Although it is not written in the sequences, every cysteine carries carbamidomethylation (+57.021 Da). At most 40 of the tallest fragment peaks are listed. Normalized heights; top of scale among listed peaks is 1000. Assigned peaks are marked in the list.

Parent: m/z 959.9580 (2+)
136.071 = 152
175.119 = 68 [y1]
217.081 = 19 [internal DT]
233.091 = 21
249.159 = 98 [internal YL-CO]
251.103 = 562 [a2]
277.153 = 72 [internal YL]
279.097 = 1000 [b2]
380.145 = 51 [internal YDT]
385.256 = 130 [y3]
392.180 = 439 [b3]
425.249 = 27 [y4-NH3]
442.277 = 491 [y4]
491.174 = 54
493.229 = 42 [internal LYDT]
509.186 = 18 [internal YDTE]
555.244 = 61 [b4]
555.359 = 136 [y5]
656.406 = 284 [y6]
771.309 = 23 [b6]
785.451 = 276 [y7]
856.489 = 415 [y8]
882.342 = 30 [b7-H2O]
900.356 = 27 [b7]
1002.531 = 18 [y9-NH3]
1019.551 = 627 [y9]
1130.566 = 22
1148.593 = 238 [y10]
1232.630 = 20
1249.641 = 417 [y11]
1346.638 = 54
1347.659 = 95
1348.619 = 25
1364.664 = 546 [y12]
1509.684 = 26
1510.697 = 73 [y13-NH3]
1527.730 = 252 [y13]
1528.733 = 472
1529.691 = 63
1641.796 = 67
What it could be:
1) DYLYDTEYAETLGPLR, probability 0.99
Modified residues: none; Matched intensity: 86%; Bond coverage: 13 of 15; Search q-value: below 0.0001; Protein match: Uncharacterized protein (SMACR_03655, A0A8S8ZZW3); Organism: Sordaria macrospora; Order not shown by the fragments: D1-Y2, P14-L15

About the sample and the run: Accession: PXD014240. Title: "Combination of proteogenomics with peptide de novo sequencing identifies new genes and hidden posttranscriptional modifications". The sample was prepared from Sordaria macrospora. Sample details: strain: R19027 (wild type); genotype: wild type; genome: PRJNA391581; material: mycelium; time: 7 days; medium: BMM liquid medium; method: trypsin digestion, pH 8. Digestion: trypsin.